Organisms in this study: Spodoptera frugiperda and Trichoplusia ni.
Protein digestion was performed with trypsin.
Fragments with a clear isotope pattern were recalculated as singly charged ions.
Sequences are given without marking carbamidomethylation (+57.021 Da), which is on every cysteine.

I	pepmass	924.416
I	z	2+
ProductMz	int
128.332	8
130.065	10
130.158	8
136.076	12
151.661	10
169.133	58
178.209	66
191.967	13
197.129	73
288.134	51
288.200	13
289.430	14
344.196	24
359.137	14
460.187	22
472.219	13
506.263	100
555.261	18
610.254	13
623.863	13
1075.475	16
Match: PVFWQDYENYPFDK (good)
Modifications: none
Calculated monoisotopic mass: 1846.8203 Da
Share of listed intensity explained: 50%
Cleavages seen: 4 of 13
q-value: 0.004
From protein: Uncharacterized protein LOC113500244 (LOC113500244, A0A7E5W8D7)
Protein's organism: Trichoplusia ni
Observed mass: 1846.817 Da
Stretches of unproven order: P1-V2, W4-D6, Y7-Y10, P11-K14
Ions assigned:
ion	m/z
y4	506.263
y8	1075.475
b2	197.129
b3	344.196
a2	169.133
Y immonium	136.076